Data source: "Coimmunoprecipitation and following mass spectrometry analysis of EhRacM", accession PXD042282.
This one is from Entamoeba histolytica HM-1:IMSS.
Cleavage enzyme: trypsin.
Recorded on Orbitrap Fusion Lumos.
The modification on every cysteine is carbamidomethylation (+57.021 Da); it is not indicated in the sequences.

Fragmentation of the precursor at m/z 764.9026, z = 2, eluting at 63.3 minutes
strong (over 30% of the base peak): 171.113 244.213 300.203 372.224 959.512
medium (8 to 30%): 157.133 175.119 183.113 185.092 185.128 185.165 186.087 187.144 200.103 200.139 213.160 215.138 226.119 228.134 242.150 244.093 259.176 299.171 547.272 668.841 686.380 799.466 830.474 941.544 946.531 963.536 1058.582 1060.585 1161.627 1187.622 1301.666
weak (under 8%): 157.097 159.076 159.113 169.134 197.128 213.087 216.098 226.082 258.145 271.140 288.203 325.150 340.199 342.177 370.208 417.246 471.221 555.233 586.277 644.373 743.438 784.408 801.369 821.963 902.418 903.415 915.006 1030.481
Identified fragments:
175.12 y1+
288.20 y2+
417.25 y3+
644.37 y5+
743.44 y6+
372.22 y6++
830.47 y7+
959.51 y8+
1058.58 y9+
1187.62 y10+
1301.67 y11+
228.13 b2+
342.18 b3+
471.22 b4+
325.15 b3-NH3+
200.14 a2+
Shortlist:
1. NLNEVESVNIELR | confident, 99%
Formula: C64H109N19O24
Precursor mass error: +0.9 ppm
Explained intensity: 28%
Organism: Entamoeba histolytica
Order not fixed by the main ion series: N1-L2, N9-I10